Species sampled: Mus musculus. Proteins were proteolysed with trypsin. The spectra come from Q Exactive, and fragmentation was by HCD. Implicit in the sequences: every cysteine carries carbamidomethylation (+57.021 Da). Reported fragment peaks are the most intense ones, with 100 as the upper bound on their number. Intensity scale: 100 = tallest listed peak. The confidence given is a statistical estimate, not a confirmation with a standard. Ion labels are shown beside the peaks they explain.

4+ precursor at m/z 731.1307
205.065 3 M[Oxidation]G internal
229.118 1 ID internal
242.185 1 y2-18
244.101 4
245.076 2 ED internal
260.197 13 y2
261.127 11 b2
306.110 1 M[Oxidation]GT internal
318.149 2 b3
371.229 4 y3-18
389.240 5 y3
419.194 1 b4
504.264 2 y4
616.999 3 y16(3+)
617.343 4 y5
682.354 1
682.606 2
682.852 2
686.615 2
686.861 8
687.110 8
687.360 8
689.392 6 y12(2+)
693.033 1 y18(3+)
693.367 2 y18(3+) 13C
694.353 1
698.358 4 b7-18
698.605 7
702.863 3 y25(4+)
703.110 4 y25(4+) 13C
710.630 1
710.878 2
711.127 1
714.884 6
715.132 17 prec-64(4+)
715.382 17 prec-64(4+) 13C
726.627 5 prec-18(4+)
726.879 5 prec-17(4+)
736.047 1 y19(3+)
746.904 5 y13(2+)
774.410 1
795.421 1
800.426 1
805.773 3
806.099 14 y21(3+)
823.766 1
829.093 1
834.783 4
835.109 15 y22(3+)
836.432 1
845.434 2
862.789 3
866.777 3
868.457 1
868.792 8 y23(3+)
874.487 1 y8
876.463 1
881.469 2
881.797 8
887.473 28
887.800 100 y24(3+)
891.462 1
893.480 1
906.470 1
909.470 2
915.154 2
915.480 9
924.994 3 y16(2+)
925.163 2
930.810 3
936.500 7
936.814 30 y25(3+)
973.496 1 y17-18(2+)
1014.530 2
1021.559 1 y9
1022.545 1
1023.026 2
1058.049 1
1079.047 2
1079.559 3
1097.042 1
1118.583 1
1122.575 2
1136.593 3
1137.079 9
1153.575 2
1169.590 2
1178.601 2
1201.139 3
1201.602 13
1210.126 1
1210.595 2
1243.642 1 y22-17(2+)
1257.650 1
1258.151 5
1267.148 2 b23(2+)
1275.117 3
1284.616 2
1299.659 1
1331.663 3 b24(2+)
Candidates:
1) IM[Oxidation]GTSPLQ[Deamidated]IDRAEDRSIFSAVLDELK (moderate)
2) IM[Oxidation]GTSPLQIDRAEDRSIFSAVLDELK with an M+1 precursor (very low)